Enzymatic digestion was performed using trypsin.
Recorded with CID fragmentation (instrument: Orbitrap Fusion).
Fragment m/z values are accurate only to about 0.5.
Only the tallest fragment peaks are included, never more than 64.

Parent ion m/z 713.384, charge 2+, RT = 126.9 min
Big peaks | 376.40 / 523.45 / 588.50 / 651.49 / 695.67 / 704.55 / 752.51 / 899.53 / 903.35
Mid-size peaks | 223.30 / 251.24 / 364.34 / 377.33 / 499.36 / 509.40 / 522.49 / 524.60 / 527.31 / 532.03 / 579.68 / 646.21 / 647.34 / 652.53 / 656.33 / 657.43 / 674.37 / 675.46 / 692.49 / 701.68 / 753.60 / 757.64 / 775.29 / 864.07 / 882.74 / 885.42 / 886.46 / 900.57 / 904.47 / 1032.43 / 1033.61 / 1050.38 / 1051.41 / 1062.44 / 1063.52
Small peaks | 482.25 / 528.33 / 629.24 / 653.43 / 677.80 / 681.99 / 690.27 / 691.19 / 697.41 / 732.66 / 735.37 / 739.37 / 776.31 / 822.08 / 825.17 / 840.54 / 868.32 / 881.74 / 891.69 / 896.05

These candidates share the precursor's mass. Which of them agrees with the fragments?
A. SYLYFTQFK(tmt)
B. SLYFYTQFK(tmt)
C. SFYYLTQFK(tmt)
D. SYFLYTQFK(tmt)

A

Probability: 0.99
Fragment matches: 523.45 y2, 704.55 parent-18^2, 376.40 y1, 752.51 y4, 899.53 y5, 588.50 y7^2, 651.49 y3, 903.35 b7, 674.37 b5, 364.34 b3, 1050.38 b8, 524.60 y2+i, 1062.44 y6, 885.42 b7-18, 532.03 y6^2, 527.31 b4, 900.57 y5+i, 775.29 b6, 904.47 b7+i, 753.60 y4+i, 656.33 b5-18, 1051.41 b8+i, 1063.52 y6+i, 1032.43 b8-18, 377.33 y1+i, 509.40 b4-18, 675.46 b5+i, 251.24 b2, 652.53 y3+i, 499.36 a4, 223.30 a2, 657.43 b5-18+i, 776.31 b6+i, 528.33 b4+i